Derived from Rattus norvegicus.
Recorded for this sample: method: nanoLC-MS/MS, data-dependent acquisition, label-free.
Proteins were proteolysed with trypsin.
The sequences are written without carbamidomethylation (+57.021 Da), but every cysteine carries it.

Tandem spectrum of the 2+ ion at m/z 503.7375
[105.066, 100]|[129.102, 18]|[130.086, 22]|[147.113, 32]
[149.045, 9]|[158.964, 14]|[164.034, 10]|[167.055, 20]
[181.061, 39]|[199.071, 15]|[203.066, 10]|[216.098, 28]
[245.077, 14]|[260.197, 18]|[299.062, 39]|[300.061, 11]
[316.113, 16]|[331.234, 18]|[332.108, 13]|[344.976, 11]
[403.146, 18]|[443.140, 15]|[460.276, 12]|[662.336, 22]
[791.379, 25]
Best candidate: SQESDEAIK (confident)
Modified residues: none | Molecular formula: C40H67N11O19 | Precursor mass error: -1.0 ppm | Share of listed intensity explained: 47% | Source protein: Osteopontin (Spp1, P08721) | Location: 180-188 | Species: Rattus norvegicus | Precursor neutral mass: 1005.460 Da | Stretches of unproven order: S1-Q2, S4-D5
Peak assignments: 147.113 (y1), 260.197 (y2), 331.234 (y3), 460.276 (y4), 662.336 (y6), 791.379 (y7), 216.098 (b2), 129.102 (y1-H2O), 130.086 (y1-NH3), 199.071 (b2-NH3), 316.113 (int. DEA), 332.108 (int. ESD), 403.146 (int. SDEA)